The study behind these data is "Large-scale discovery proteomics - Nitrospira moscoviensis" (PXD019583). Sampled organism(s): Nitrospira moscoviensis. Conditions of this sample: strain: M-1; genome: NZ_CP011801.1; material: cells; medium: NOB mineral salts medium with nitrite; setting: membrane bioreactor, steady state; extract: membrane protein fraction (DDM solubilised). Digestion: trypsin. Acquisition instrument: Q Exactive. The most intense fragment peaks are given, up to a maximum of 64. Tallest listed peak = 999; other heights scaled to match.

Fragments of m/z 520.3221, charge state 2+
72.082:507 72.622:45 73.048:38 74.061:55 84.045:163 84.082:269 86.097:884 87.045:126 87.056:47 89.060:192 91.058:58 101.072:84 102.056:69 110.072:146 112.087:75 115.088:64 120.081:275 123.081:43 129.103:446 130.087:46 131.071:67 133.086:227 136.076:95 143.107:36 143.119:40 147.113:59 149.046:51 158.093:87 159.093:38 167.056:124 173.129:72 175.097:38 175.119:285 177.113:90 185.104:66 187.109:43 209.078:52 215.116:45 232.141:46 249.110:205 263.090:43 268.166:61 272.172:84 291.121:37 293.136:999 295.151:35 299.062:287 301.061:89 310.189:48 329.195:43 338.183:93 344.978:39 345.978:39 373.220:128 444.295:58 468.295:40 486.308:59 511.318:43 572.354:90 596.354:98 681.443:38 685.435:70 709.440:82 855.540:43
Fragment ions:
* 86.097 = L/I immonium
* 72.082 = V immonium
* 175.119 = y1
* 84.045 = Q-NH3 immonium
* 596.354 = b5
* 338.183 = b3-NH3
* 572.354 = y5
* 158.093 = y1-NH3
* 101.072 = Q immonium
* 709.440 = b6
* 112.087 = R-NH3 immonium
* 685.435 = y6
* 185.104 = b1
* 444.295 = y4
* 232.141 = y2
* 215.116 = y2-NH3
* 511.318 = precursor-H2O²⁺
* 855.540 = y8
* 468.295 = b4
* 681.443 = a6
Best hit: [+27.9949]-RGLLQLVGR - 85%
Calculated mass: 1038.6298 Da
Precursor error: -0.2 ppm
Explained intensity: 36%
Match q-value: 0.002
Taxon: Nitrospira moscoviensis